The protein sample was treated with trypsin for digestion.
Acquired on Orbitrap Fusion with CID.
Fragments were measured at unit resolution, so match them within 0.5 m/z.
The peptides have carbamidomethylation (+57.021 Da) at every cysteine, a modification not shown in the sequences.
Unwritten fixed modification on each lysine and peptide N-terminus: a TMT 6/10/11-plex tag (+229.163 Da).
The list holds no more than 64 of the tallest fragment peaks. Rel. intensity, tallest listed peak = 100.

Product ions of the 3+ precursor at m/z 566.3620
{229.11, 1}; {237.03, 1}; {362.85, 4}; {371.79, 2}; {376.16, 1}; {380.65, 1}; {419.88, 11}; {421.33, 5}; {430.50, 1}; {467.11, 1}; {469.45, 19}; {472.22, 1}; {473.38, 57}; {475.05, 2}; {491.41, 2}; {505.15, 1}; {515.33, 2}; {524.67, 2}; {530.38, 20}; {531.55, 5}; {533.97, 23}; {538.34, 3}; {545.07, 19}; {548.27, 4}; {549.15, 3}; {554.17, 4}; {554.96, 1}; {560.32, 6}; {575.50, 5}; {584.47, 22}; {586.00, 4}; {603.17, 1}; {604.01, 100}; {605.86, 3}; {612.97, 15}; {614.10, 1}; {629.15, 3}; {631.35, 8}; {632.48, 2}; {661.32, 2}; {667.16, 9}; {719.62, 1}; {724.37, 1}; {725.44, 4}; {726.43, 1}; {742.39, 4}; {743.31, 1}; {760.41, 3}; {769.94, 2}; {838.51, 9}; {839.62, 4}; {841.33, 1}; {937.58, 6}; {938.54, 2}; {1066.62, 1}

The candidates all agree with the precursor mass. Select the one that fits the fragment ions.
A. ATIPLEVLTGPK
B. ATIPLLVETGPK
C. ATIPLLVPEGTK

Final answer: B, ATIPLLVETGPK. Matched b and y fragment ions: 8 for A, 13 for B and 9 for C.

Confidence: 0.99
Peak labels: b(6)^2 at 419.88, y(6)-H2O^2 at 421.33, b(7)^2 at 469.45, y(2) at 473.38, b(3) at 515.33, y(3) at 530.38, y(3) iso1 at 531.55, b(8)^2 at 533.97, b(9)-H2O^2 at 575.50, b(9)^2 at 584.47, b(10)-H2O^2 at 604.01, b(10)^2 at 612.97, y(4) at 631.35, y(4) iso1 at 632.48, b(5) at 725.44, b(5) iso1 at 726.43, y(5)-H2O at 742.39, y(5)-H2O iso1 at 743.31, y(5) at 760.41, b(6) at 838.51, b(6) iso1 at 839.62, b(7) at 937.58, b(7) iso1 at 938.54, b(8) at 1066.62